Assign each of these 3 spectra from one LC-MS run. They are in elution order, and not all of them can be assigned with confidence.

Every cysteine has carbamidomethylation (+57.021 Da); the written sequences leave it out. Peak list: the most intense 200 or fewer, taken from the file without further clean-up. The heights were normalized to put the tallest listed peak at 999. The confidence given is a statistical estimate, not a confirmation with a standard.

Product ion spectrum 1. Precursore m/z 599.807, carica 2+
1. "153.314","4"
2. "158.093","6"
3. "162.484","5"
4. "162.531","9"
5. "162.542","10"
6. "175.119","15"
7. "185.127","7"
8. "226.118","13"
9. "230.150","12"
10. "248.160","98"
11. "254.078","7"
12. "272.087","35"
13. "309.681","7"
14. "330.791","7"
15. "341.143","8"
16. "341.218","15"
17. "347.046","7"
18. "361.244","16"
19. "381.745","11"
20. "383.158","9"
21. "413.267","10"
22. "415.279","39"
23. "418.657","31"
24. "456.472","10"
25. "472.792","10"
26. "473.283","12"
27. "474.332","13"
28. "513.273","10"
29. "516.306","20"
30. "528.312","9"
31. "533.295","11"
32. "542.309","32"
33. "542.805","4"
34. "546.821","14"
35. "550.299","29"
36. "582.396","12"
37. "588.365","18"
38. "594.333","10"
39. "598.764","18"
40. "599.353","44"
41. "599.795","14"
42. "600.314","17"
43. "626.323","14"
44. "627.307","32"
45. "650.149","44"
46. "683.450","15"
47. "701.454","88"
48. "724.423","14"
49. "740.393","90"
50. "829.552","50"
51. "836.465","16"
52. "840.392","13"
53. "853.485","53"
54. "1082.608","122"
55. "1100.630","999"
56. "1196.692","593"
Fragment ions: 230.150 y2-H2O+, 248.160 y2+, 272.087 b3-H3PO4+, 341.218 LNL internal, 361.244 y3+, 415.279 y7++, 472.792 y8++, 474.332 y4+, 513.273 b5-H3PO4+, 516.306 y9++, 588.365 y5+, 627.307 b6-H3PO4+, 683.450 y6-H2O+, 701.454 y6+, 740.393 b7-H3PO4+, 829.552 y7+, 853.485 b8-H3PO4+
Ranked matches:
* S(+79.97)SDKLNLLTK, fairly high, 95%

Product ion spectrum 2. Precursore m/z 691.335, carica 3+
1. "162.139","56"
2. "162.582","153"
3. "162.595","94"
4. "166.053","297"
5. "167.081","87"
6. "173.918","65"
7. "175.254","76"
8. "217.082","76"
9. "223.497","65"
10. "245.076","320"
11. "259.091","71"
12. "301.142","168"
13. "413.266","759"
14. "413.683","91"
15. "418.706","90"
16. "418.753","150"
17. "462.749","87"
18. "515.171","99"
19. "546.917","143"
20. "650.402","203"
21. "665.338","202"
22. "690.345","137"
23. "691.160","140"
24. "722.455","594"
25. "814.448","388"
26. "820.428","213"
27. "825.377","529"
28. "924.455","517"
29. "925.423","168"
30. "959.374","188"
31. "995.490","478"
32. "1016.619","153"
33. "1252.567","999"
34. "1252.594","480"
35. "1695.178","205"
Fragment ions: 259.091 EE internal, 665.338 y5+, 722.455 b7-H3PO4+, 820.428 b7+, 825.377 y6+, 924.455 y7+, 995.490 y8+, 1252.567 y10+
Ranked matches:
* KLS(+79.97)LLGQPCAVCLEEFK, fairly high, 90%

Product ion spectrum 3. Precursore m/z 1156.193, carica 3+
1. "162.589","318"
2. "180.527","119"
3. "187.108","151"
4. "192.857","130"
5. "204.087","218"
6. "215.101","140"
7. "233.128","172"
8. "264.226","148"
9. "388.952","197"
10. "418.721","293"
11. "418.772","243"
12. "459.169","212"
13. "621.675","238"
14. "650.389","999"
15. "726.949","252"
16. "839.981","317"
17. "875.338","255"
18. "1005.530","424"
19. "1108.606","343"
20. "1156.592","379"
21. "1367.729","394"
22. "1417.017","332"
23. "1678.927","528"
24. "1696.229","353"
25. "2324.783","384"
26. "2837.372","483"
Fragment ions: 187.108 a2+, 215.101 b2+, 459.169 b4+, 839.981 y16++, 1005.530 y19++, 1367.729 y13+, 1678.927 y16+
Ranked matches:
* DVEDMDLS(+79.97)DVEETETPTIIVEEHVASAVVSK, low, 50%
* DVEDMDLSDVEETET(+79.97)PTIIVEEHVASAVVSK, very low, 5%
* anything else, low, 45%
The doubt is over which residue is modified.

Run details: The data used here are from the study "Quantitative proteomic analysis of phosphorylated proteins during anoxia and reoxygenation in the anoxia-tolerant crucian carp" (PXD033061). Sample origin: Carassius carassius. The study asks how protein phosphorylation in the brain and liver of the anoxia-tolerant crucian carp changes during anoxia and reoxygenation. Fish were kept 5 days in normoxia, 5 days in anoxia, or 5 days in anoxia followed by 1 day of reoxygenation, and phosphopeptides were quantified label-free. This deposit holds only brain runs. Recorded for this sample: material: brain; extract: phosphopeptides (TiO2 enrichment). The protease here was trypsin. Note that the instrument was Q Exactive.